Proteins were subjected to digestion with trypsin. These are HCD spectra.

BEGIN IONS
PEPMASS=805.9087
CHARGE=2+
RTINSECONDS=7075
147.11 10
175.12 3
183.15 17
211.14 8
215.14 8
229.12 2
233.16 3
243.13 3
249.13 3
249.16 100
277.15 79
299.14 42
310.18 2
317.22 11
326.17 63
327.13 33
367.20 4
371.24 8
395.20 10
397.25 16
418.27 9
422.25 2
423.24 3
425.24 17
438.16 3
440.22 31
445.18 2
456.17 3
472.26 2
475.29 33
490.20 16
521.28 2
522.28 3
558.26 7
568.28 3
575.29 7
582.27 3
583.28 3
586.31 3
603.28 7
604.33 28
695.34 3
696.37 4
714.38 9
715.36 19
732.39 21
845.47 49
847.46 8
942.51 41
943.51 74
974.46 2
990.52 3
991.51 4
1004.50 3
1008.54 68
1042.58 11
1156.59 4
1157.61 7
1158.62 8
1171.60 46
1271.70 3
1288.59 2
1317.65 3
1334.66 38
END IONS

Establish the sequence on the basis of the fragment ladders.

Precursor m/z 805.9087 at 2+ works out to 1609.803 Da neutral mass.

y ladder, read from the C-terminal end, beginning with water plus a proton (19.018):
y1 147.11: +128.09 = K
y3 317.22: +170.11 = possibly A + V, or G + L/I
y4 418.27: +101.05 = T
y5 475.29: +57.02 = G
y6 604.33: +129.04 = E
y7 732.39: +128.06 = Q
y8 845.47: +113.08 = L/I
y9 1008.54: +163.07 = Y
y10 1171.60: +163.06 = Y
y11 1334.66: +163.06 = Y
Difference between MH+ and the last y ion: 276.15 = possibly L/I + Y

b ions read from the N-terminal end; the starting point is a proton (1.007):
b2 277.15: +276.14 = possibly L/I + Y
b3 440.22: +163.07 = Y
b4 603.28: +163.06 = Y

What the steps support is <276.14>YYYLQEGT<170.11>K; they leave the rest open. Any L could be I.

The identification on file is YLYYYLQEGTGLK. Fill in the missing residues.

276.14: YL, 276.147 by calculation
170.11: GL, 170.106 by calculation
The peptide's calculated mass is 1609.803 Da.

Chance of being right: 0.99
Peak assignments: {"y1": 147.11, "a2": 249.16, "b2": 277.15, "int. YY-CO": 299.14, "y3": 317.22, "int. YY": 327.13, "y4": 418.27, "y8++": 423.24, "b3": 440.22, "y5": 475.29, "int. YYY": 490.20, "int. YYLQ": 568.28, "a4": 575.29, "y10++": 586.31, "b4": 603.28, "y6": 604.33, "y7-H2O": 714.38, "y7-NH3": 715.36, "y7": 732.39, "y8": 845.47, "y9-H2O": 990.52, "y9-NH3": 991.51, "y9": 1008.54, "y10": 1171.60, "y11-NH3": 1317.65, "y11": 1334.66}